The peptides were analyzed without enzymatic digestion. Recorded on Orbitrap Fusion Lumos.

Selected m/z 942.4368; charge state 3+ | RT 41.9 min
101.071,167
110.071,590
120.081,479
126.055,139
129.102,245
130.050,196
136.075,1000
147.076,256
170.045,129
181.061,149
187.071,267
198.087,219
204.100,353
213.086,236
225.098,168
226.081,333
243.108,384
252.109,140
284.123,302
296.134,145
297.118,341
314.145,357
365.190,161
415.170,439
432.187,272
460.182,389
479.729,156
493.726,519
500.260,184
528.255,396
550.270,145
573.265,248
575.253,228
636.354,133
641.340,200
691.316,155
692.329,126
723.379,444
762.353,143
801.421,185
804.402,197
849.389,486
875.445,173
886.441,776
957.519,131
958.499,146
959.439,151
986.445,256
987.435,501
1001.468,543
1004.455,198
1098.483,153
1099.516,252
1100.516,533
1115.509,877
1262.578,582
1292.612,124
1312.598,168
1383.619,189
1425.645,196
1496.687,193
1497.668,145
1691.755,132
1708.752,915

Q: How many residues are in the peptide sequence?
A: 23 residues long.

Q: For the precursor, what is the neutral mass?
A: The neutral mass is 2824.289 Da, from (m/z − 1.00728) × 3.

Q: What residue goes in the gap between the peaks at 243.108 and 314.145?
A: Between the peaks lies a gap of 71.037, matching alanine (A), for which the residue mass is 71.037.

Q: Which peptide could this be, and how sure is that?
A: QNAYLYNHIPDAYFNDYSRYLGQ - very high

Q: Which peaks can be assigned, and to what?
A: 101.071 -> a1; 110.071 -> immonium H; 120.081 -> immonium F; 130.050 -> y1-NH3; 136.075 -> immonium Y; 147.076 -> y1; 187.071 -> y2-NH3; 204.100 -> y2; 213.086 -> int PD; 225.098 -> b2-H2O; 226.081 -> b2-NH3; 243.108 -> b2; 252.109 -> int NH; 284.123 -> int PDA; 296.134 -> b3-H2O; 297.118 -> b3-NH3; 314.145 -> b3; 365.190 -> int NHI; 415.170 -> int YNH; 460.182 -> b4-NH3; 493.726 -> b8-H2O++; 528.255 -> int LYNH; 550.270 -> b9-H2O++; 573.265 -> b5-NH3; 723.379 -> y6; 849.389 -> b7-H2O; 886.441 -> y7; 986.445 -> b8-H2O; 987.435 -> b8-NH3; 1001.468 -> y8; 1004.455 -> b8; 1098.483 -> y9-NH3; 1100.516 -> b9-NH3; 1115.509 -> y9; 1262.578 -> y10; 1312.598 -> b11-NH3; 1383.619 -> b12-NH3; 1425.645 -> y11; 1496.687 -> y12; 1708.752 -> y14

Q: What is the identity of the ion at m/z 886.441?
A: m/z 886.441 is due to y7, that is, the last 7 residues (YSRYLGQ), charge 1+.